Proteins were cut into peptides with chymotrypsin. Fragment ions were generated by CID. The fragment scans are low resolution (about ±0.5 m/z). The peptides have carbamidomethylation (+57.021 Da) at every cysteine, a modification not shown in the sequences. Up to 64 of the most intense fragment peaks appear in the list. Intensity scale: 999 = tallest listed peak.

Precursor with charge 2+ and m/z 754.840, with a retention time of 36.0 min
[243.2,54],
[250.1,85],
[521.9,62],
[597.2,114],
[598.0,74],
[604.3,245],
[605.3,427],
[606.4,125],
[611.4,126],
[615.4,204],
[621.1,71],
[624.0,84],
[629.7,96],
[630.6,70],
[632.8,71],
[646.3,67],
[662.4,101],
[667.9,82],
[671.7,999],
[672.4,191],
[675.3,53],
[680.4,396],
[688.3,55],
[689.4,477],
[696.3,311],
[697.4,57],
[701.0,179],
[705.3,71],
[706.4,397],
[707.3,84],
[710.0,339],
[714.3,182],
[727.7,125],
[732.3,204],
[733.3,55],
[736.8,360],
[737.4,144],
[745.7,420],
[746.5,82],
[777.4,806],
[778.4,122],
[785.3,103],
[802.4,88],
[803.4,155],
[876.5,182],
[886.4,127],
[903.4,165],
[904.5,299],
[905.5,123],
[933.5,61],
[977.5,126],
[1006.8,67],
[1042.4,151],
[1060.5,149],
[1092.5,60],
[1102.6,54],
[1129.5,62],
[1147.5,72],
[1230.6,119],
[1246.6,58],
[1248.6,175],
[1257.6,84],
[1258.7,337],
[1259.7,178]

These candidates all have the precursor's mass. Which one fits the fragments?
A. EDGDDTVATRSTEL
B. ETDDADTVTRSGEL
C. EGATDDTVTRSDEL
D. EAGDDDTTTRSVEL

Best fit: A
Counting the matched b and y ions gives 15 for A, 4 for B, 2 for C and 2 for D.

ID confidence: 0.99
Fragment annotation:
243.2 y(2)-H2O
604.3 y(11)++
605.3 y(5)
606.4 y(5) M+1
624.0 y(12)-H2O++
632.8 y(12)++
688.3 y(6)-H2O
689.4 b(13)++ or y(6)-NH3
706.4 y(6)
707.3 y(6) M+1
714.3 b(7)-H2O
732.3 b(7)
733.3 b(7) M+1
745.7 parent-H2O++
777.4 y(7)
778.4 y(7) M+1
785.3 b(8)-H2O
803.4 b(8)
876.5 y(8)
886.4 b(9)-H2O
904.5 b(9)
905.5 b(9) M+1
977.5 y(9)
1042.4 b(10)-H2O
1060.5 b(10)
1092.5 y(10)
1129.5 b(11)-H2O
1147.5 b(11)
1230.6 b(12)-H2O
1246.6 y(12)-H2O
1248.6 b(12)